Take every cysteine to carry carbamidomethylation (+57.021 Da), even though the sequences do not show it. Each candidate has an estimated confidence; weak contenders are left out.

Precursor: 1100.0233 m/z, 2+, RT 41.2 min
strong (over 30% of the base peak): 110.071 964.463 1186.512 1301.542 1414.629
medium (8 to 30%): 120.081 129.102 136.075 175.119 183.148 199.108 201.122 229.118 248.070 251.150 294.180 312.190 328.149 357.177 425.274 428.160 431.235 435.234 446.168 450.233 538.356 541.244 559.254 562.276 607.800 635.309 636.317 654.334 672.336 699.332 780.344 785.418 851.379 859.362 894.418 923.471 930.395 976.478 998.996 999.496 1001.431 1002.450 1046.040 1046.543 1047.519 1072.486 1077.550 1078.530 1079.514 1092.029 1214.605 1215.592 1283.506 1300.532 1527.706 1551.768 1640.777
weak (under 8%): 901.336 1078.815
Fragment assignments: 175.119: y_1, 431.235: y_4, 562.276: y_5, 699.332: y_6, 859.362: y_7, 930.395: y_8, 1001.431: y_9, 1186.512: y_11, 1301.542: y_12, 1414.629: y_13, 1527.706: y_14, 1640.777: y_15, 976.478: y_18^2, 248.070: b_2, 446.168: b_4, 559.254: b_5, 672.336: b_6, 785.418: b_7, 428.160: b_4-H2O, 541.244: b_5-H2O, 654.334: b_6-H2O, 199.108: int(PT), 201.122: int(LN[Deamidated]-CO), 229.118: int(LN[Deamidated]), 294.180: int(PTL-H2O), 312.190: int(PTL), 425.274: int(PTLL), 538.356: int(PTLLL), 110.071: Imm-H
Proposed peptide: CSPTLLLLN[Deamidated]GQAACHMAQGR, 0.99
Precursor mass error: -3.4 ppm | Measured neutral mass: 2198.032 Da

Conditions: The sample material stems from Homo sapiens. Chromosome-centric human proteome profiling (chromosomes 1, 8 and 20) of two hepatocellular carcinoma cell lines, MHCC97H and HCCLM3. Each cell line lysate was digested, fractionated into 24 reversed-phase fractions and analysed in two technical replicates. Precursor fragmentation: HCD.